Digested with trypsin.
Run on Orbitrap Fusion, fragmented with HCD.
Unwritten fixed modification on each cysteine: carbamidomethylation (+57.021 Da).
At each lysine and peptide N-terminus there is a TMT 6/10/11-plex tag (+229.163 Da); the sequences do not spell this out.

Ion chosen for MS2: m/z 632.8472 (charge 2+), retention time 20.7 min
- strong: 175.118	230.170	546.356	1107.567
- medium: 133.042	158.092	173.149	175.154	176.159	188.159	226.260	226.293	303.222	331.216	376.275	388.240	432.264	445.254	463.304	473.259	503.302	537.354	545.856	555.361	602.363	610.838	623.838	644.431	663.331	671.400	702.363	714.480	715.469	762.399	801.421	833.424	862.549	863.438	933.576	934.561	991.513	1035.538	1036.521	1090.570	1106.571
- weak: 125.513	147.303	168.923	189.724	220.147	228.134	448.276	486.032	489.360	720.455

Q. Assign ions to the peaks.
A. y1 (175.118) | y5 (663.331) | y7 (833.424) | b1 (331.216) | b2 (432.264) | b3 (503.302) | b4 (602.363) | b5 (762.399) | b6 (863.438) | b7 (991.513) | b8 (1090.570) | y1-NH3 (158.092) | a1 (303.222) | parent-H2O^2+ (623.838) | imm(C(cam)) (133.042) | cleaved tag (230.170)

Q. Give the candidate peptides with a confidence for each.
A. TTAVCTQVR, probability 0.99

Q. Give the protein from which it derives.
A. Pseudouridylate synthase TRUB2, mitochondrial (TRUB2, O95900), residues 248 to 256.

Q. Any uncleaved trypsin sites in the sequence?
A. It has none.